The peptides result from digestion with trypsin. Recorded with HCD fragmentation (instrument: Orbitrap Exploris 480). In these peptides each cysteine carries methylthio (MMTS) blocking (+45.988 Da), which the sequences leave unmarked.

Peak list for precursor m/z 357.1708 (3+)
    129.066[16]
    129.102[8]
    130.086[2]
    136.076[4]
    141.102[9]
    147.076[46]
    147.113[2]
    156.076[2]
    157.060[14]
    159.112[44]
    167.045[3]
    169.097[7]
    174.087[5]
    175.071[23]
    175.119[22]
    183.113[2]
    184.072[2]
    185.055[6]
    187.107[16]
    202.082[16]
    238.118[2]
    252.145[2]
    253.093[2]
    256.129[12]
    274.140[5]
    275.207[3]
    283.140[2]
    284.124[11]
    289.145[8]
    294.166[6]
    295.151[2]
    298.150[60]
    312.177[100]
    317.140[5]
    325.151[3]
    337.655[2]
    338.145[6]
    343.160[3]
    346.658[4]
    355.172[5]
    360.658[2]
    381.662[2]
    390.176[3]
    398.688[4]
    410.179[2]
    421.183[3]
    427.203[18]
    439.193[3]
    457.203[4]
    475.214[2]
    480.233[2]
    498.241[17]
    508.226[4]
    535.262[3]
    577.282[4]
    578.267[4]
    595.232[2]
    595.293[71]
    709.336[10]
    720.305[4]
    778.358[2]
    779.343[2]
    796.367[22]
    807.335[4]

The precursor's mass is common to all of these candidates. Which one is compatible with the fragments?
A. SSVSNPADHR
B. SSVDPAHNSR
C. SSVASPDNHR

Final answer: A, SSVSNPADHR. Count the b and y ions that match: 13 for A, 5 for B and 6 for C.

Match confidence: very high
Explained peaks:
ion	m/z
int PA-CO	141.102
a2	147.076
b2-H2O	157.060
int SV-CO	159.112
int PA	169.097
int SN-CO	174.087
b2	175.071
y1	175.119
int SN-H2O	184.072
int SV	187.107
int SN	202.082
int DH	253.093
b3-H2O	256.129
b3	274.140
int NPA	283.140
int PAD	284.124
y5-H2O++	289.145
y2-H2O	294.166
y2-NH3	295.151
y5++	298.150
y2	312.177
b4-H2O	343.160
y6-NH3++	346.658
y6++	355.172
y7-NH3++	390.176
y7++	398.688
y3-NH3	410.179
int PADH	421.183
y3	427.203
b9-H2O++	439.193
b5-H2O	457.203
b5	475.214
y4-H2O	480.233
y4	498.241
y5-H2O	577.282
y5-NH3	578.267
y5	595.293
y6	709.336
y7-H2O	778.358
y7-NH3	779.343
y7	796.367